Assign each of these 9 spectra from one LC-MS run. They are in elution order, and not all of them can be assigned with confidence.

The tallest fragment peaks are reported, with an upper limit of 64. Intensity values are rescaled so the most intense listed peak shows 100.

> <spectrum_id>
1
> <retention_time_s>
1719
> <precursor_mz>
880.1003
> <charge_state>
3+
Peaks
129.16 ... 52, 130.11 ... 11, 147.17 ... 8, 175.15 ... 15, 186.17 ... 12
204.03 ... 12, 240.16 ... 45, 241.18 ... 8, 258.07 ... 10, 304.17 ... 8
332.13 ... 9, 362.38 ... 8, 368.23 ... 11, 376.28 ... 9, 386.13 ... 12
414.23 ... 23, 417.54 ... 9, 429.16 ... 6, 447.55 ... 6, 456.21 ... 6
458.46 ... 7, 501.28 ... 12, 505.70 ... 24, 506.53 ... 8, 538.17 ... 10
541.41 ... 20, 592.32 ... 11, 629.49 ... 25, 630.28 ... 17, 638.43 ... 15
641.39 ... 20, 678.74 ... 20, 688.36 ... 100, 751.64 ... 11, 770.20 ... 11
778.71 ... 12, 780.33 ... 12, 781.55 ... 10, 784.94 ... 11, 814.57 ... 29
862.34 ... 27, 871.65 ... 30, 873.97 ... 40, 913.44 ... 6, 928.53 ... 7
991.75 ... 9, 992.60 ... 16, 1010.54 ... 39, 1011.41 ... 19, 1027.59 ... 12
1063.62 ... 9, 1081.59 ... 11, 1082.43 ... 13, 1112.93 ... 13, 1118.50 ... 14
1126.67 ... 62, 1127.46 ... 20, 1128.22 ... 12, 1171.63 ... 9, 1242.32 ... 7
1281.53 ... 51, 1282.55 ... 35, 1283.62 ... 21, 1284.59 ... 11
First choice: EKKPGDGEVSPSTEDAPFQHSPLGK isolated at M+1 - near certain
Modifications: none; Intensity explained: 43%; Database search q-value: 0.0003
Peak annotations:
- y1-H2O, 129.16
- y1, 147.17
- y2-H2O, 186.17
- y2, 204.03
- b2-H2O, 240.16
- b2, 258.07
- b3-H2O, 368.23
- b3, 386.13
- y4, 414.23
- y5, 501.28
- y10 2+, 541.41
- y6, 638.43
- y22 3+, 751.64
- b15 2+, 778.71
- b16 2+, 814.57
- precursor-H2O 3+, 873.97
- y8, 913.44
- y9, 1010.54
- y9 isotope, 1011.41
- b10, 1027.59
- y10-H2O, 1063.62
- y10, 1081.59
- b21 2+, 1112.93
- y22 2+, 1126.67

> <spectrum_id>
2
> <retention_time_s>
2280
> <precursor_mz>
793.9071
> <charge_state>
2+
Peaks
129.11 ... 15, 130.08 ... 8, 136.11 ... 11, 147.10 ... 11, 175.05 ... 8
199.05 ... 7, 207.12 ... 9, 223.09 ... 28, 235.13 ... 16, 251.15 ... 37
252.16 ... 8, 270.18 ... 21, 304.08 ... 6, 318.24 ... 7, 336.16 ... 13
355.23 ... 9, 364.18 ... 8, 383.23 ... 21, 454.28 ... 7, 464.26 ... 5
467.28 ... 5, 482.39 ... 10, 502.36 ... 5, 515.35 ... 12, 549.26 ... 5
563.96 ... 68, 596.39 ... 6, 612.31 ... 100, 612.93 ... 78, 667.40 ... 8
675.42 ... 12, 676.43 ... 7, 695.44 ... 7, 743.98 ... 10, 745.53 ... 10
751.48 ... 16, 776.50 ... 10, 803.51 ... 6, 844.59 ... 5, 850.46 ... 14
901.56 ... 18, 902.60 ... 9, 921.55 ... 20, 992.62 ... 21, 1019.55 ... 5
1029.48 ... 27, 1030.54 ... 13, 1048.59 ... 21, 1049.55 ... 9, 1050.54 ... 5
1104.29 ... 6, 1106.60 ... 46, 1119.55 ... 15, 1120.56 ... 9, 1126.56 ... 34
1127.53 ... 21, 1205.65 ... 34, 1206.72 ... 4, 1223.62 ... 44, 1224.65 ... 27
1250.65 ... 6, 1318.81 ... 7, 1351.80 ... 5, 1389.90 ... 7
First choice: YATMAFGVQDNLKK isolated at M+1 - very likely / SYLPPPEQPSSGSLK - long shot
Modifications: none; Intensity explained: 17%; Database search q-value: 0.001
Peak annotations for the leading candidate:
- y1-H2O, 129.11
- y1, 147.10
- a2, 207.12
- b2, 235.13
- b3-H2O, 318.24
- b3, 336.16
- b4, 467.28
- y4, 502.36
- y6, 745.53
- y7, 844.59
- y8, 901.56
- y8 isotope, 902.60
- y9, 1048.59
- y9 isotope, 1049.55
- y10, 1119.55
- y10 isotope, 1120.56
- y11, 1250.65
- y12, 1351.80

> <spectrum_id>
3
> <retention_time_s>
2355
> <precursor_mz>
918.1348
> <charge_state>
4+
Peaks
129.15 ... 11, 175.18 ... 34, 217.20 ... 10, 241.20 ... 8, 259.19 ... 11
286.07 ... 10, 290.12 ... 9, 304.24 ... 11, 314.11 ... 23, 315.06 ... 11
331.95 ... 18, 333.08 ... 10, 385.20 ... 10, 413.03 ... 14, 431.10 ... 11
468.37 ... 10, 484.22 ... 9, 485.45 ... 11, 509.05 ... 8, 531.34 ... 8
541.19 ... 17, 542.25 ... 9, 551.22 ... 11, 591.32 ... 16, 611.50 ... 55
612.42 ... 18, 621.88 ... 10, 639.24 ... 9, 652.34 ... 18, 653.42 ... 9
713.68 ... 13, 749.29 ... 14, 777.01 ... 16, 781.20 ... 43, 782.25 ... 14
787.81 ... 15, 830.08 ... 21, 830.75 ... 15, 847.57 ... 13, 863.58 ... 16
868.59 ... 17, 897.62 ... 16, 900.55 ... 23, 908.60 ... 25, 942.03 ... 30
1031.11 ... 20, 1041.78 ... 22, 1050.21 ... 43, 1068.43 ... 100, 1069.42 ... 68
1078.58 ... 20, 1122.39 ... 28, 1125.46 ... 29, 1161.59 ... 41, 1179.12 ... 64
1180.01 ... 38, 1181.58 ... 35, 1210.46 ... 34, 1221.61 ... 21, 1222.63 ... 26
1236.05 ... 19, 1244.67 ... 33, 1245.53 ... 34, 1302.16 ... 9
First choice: TMEWHEKHDNEDTASASEGSNMIGTEETNFDR isolated at M+1 - very likely
Modifications: none; Intensity explained: 44%; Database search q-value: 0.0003
Peak annotations:
- y1, 175.18
- y2, 290.12
- y4, 551.22
- y10 2+, 591.32
- y5, 652.34
- y5 isotope, 653.42
- b12 2+, 777.01
- y6, 781.20
- y6 isotope, 782.25
- b22 3+, 830.08
- b16 2+, 942.03
- b18 2+, 1050.21
- y9, 1068.43
- y9 isotope, 1069.42
- b19 2+, 1078.58
- b20 2+, 1122.39
- b21 2+, 1179.12
- y10, 1181.58
- b22 2+, 1244.67

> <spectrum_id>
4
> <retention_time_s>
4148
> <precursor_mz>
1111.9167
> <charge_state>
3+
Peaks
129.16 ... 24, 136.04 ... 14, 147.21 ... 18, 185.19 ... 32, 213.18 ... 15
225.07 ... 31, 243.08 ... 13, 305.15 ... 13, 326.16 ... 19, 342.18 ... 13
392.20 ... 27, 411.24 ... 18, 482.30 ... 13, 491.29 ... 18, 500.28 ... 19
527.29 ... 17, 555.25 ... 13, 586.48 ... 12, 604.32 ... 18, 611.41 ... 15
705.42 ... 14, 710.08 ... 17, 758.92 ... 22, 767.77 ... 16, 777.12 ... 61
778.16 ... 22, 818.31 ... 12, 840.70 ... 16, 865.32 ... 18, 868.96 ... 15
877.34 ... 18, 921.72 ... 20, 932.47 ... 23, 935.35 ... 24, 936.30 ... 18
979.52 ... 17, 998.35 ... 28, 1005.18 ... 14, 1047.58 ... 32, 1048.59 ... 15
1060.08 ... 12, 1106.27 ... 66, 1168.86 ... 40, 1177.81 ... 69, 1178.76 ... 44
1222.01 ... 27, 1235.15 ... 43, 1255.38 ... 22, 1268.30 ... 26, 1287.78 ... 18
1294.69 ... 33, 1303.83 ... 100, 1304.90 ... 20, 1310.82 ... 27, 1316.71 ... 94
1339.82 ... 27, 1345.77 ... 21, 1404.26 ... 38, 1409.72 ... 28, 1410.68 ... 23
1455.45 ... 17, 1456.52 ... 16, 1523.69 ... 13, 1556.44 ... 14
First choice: VLESVTVHNPENQSYLIAYKDSQLIVSSAK isolated at M+1 - toss-up / VLESVTVHNPEN[+0.9840]QSYLIAYKDSQLIVSSAK - long shot / VLESVTVHNPENQ[+0.9840]SYLIAYKDSQLIVSSAK - long shot
Peak annotations for the leading candidate:
- y1-H2O, 129.16
- immonium Y, 136.04
- y1, 147.21
- a2, 185.19
- b2, 213.18
- y3, 305.15
- b3, 342.18
- y4, 392.20
- b4-H2O, 411.24
- y5, 491.29
- a5, 500.28
- y6, 604.32
- b6-H2O, 611.41
- y13 2+, 705.42
- b14 2+, 767.77
- y15 2+, 818.31
- b8, 865.32
- y9, 932.47
- b9, 979.52
- y10, 1047.58
- y10 isotope, 1048.59
- y21 2+, 1177.81
- y13, 1409.72
- y13 isotope, 1410.68

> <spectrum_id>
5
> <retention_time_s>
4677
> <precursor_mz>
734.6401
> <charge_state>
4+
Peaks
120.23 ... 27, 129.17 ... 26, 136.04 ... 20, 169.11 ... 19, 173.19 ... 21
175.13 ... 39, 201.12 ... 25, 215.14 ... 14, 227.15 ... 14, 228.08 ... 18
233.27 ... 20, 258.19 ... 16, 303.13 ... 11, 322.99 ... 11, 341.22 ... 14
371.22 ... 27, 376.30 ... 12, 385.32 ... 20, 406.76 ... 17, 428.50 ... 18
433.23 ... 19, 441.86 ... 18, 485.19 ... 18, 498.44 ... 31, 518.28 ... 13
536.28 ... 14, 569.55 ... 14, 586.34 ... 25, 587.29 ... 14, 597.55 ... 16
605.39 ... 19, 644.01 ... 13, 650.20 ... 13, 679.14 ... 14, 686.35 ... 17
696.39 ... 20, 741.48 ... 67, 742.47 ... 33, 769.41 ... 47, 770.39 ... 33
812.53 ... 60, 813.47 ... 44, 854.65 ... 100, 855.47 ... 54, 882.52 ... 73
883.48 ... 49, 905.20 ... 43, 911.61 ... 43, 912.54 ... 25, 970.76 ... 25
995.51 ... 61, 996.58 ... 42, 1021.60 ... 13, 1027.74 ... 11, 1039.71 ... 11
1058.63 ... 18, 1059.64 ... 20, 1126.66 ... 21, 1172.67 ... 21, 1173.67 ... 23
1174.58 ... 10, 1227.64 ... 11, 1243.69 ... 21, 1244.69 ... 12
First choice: QLRAENGLLMTPCYTANFVAPEVLKR isolated at M+1 - very likely
Peak annotations:
- immonium F, 120.23
- immonium Y, 136.04
- y1, 175.13
- y4 2+, 258.19
- y2, 303.13
- y5 2+, 322.99
- y6 2+, 371.22
- b7 2+, 385.32
- y7 2+, 406.76
- b8 2+, 441.86
- b9 2+, 498.44
- y6, 741.48
- y6 isotope, 742.47
- b7, 769.41
- y7, 812.53
- y15 2+, 854.65
- b8, 882.52
- b8 isotope, 883.48
- y16 2+, 905.20
- y8, 911.61
- y8 isotope, 912.54
- y17 2+, 970.76
- b9, 995.51
- b9 isotope, 996.58
- y9, 1058.63
- b10, 1126.66
- y10, 1172.67
- b11, 1227.64
- y11, 1243.69
- y11 isotope, 1244.69

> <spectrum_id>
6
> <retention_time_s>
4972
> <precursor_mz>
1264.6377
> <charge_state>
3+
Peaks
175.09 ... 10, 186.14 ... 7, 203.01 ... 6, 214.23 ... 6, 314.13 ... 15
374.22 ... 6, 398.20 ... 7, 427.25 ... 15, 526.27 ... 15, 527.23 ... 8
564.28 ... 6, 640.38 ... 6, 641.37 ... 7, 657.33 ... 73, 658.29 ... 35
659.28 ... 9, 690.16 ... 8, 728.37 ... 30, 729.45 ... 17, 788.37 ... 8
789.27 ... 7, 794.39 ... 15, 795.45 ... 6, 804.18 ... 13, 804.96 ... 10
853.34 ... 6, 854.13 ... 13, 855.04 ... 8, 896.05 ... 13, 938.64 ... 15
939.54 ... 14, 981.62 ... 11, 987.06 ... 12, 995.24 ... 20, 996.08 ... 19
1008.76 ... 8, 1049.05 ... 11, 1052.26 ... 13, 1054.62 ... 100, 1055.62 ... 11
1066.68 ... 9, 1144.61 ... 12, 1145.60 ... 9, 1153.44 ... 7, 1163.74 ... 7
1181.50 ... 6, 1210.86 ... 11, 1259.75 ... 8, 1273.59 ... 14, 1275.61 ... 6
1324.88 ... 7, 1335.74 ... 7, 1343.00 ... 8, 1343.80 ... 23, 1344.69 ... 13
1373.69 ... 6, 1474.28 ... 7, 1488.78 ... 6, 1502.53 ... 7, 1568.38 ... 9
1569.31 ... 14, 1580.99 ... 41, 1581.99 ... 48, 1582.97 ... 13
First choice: GQQLVMMPNKHN[+0.9840]VEVLGILSDDVETDTVAPGENLK - long shot / GQQLVMMPNKHNVEVLGILSDDVETDTVAPGENLK isolated at M+1 - long shot / GQQLVMMPN[+0.9840]KHNVEVLGILSDDVETDTVAPGENLK - long shot
Peak annotations for the leading candidate:
- b2, 186.14
- b4 2+, 214.23
- b3, 314.13
- y3, 374.22
- b4, 427.25
- b5, 526.27
- b10 2+, 564.28
- y6 or b6, 657.33
- y7, 728.37
- y7 isotope, 729.45
- b7, 788.37
- b15 2+, 854.13
- b19 2+, 1052.26
- y11, 1144.61
- y11 isotope, 1145.60
- b22 2+, 1210.86
- y12, 1273.59
- b27-H2O 2+, 1474.28
- y29 2+ or b29 2+, 1568.38

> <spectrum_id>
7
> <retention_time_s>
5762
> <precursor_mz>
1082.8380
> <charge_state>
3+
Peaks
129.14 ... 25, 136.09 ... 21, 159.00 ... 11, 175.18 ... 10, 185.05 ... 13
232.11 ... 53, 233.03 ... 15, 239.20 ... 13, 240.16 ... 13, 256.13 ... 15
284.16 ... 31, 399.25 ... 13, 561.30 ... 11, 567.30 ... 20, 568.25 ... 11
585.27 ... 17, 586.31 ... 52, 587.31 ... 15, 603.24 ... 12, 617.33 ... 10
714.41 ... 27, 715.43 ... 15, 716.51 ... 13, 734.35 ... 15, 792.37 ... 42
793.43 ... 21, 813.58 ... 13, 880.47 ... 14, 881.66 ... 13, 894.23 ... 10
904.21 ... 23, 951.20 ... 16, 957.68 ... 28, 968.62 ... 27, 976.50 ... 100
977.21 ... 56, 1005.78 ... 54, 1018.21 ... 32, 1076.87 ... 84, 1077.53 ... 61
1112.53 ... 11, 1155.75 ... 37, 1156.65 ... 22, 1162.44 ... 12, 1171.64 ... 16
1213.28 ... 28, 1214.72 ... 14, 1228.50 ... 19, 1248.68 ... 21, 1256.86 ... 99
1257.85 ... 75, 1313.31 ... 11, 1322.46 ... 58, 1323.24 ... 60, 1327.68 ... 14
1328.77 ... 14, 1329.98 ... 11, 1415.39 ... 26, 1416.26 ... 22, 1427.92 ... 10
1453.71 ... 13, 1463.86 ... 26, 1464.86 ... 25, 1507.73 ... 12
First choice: ECSPWMSDFKVEFLRNELEIPGQYDGR isolated at M+1 - likely / ECSPWMSDFKVEFLRN[+0.9840]ELEIPGQYDGR - long shot
Peak annotations for the leading candidate:
- immonium Y, 136.09
- immonium W, 159.00
- y1, 175.18
- y2, 232.11
- b4-H2O, 399.25
- b5-H2O, 585.27
- b5, 603.24
- b6, 734.35
- y7, 792.37
- y7 isotope, 793.43
- y15 2+, 904.21
- y16 2+, 968.62
- y24 3+ or b16-H2O 2+, 976.50
- b25 3+, 1005.78
- y17 2+, 1018.21
- precursor-H2O 3+, 1076.87
- y19 2+, 1155.75
- y20 2+, 1213.28
- y21 2+, 1256.86
- y22-H2O 2+, 1313.31
- y22 2+, 1322.46
- y23 2+, 1415.39
- y24 2+, 1463.86

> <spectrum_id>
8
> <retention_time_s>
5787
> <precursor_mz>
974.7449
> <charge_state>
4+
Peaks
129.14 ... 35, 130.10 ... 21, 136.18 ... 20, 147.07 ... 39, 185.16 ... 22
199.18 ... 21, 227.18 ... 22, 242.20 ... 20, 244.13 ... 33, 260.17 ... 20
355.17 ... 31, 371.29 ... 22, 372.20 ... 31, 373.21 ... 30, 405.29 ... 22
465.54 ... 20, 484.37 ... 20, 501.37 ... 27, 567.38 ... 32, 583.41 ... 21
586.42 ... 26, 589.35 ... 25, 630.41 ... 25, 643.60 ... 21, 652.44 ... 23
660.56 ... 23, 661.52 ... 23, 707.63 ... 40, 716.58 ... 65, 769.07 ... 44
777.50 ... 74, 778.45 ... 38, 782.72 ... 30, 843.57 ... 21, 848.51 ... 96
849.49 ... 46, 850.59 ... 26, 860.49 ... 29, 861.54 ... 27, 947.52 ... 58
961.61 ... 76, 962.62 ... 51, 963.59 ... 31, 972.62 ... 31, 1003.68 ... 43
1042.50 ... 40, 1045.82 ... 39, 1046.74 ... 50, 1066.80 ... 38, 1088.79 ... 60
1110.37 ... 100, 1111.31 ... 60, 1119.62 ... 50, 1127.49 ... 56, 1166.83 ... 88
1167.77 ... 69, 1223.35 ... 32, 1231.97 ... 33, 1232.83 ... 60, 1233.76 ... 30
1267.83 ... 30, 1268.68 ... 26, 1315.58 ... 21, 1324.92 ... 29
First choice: QVAHFYNSIDQQMIQSQRPMMLQSALAFEQIIK isolated at M+2 - very likely
Modifications: none; Intensity explained: 48%; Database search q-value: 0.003
Peak annotations:
- y1-H2O, 129.14
- immonium Y, 136.18
- y1, 147.07
- y2-H2O, 242.20
- y2, 260.17
- y4-NH3, 484.37
- y4, 501.37
- b5, 583.41
- y5, 630.41
- b11 2+, 652.44
- b12 2+, 716.58
- y6, 777.50
- y6 isotope, 778.45
- y7, 848.51
- y7 isotope, 849.49
- b7 or y15 2+, 860.49
- b8, 947.52
- y8, 961.61
- y8 isotope, 962.62
- b9-H2O, 1042.50
- y19 2+, 1110.37
- y10, 1119.62
- y20 2+, 1166.83
- y31 3+ or y21-H2O 2+, 1223.35
- y21 2+, 1231.97
- b21 2+, 1267.83

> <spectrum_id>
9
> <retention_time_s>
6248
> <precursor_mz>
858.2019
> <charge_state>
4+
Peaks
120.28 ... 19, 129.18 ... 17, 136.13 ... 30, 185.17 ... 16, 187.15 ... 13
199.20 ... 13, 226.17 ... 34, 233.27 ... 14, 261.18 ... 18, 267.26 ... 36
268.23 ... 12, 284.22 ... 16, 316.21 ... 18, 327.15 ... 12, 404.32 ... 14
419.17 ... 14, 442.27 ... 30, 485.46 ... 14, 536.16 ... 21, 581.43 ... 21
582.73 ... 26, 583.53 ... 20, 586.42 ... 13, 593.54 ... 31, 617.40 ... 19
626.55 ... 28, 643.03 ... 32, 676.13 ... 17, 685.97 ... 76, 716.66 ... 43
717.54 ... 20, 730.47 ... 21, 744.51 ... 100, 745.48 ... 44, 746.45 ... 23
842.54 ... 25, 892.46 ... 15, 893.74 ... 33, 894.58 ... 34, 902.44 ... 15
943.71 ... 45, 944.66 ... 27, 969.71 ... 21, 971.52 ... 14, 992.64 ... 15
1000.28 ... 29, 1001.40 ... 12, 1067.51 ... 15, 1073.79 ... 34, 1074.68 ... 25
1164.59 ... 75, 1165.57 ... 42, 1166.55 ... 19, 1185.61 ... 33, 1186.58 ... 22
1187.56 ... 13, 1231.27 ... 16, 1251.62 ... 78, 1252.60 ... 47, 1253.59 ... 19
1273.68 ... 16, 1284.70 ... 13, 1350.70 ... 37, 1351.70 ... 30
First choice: LR[+14.0157]PLSYPQTDVFLVCFSVVSPSSFENVKEK - toss-up
Peak annotations:
- y1-H2O, 129.18
- immonium Y, 136.13
- b2, 284.22
- y3, 404.32
- b8 2+, 485.46
- b5, 581.43
- b10 2+, 593.54
- y5, 617.40
- y11 2+, 626.55
- b11 2+, 643.03
- y12 2+, 676.13
- b6, 744.51
- b6 isotope, 745.48
- y6, 746.45
- y15 2+, 842.54
- y16 2+, 893.74
- y17 2+, 943.71
- y18 2+, 1000.28
- y9, 1067.51
- y19 2+, 1073.79
- y10, 1164.59
- y10 isotope, 1165.57
- b10, 1185.61
- b10 isotope, 1186.58
- y22 2+, 1231.27
- y11, 1251.62
- y11 isotope, 1252.60
- b11, 1284.70
- y12, 1350.70
- y12 isotope, 1351.70

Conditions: Biological source: Homo sapiens. Sample details: strain: HEK; material: cell lysate; extract: GFP-Trap immunoprecipitation, on-bead trypsin/LysC digest; time: 2 days after transfection. Protease used: trypsin. Instrument: Orbitrap Fusion, HCD. Fragment m/z values are accurate only to about 0.5.